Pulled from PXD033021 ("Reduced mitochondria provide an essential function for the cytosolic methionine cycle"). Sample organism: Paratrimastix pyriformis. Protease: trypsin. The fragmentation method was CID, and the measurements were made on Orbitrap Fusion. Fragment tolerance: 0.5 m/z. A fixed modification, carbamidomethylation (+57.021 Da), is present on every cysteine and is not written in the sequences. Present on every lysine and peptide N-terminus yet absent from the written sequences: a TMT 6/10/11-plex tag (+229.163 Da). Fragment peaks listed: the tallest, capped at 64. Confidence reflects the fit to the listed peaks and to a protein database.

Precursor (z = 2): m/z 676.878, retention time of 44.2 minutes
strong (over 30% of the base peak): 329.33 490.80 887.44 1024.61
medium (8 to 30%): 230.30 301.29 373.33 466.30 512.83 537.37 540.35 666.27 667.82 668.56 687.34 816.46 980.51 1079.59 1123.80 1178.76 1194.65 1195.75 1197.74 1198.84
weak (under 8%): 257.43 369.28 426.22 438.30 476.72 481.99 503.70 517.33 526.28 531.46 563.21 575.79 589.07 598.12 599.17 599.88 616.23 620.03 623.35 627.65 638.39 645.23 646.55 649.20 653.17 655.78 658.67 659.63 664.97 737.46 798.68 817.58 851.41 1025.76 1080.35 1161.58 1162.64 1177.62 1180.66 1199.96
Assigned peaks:
  1024.61 y9
  887.44 y8
  329.33 b1
  490.80 b7++
  687.34 y6
  540.35 b8++
  666.27 b4
  466.30 b2
  1178.76 b9
  667.82 precursor-H2O++
  816.46 y7
  301.29 a1
  512.83 y9++
  980.51 b7
  537.37 b3
  373.33 y3
  1079.59 b8
  851.41 b6
  1025.76 y9 iso1
  438.30 a2
  638.39 a4
  737.46 b5
  616.23 y5
  817.58 y7 iso1
  1161.58 b9-NH3
Proposed peptide: VHAEANEVVR [0.99]
Mods: only the fixed ones
Calculated mass: 1351.7411 Da
Cleavages seen: 9 of 9
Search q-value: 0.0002
From protein: Interferon-related developmental regulator N-terminal domain-containing protein (PAPYR_4006, A0ABQ8UL64)
Species: Paratrimastix pyriformis
Measured neutral mass: 1351.741 Da
Order taken from the database: none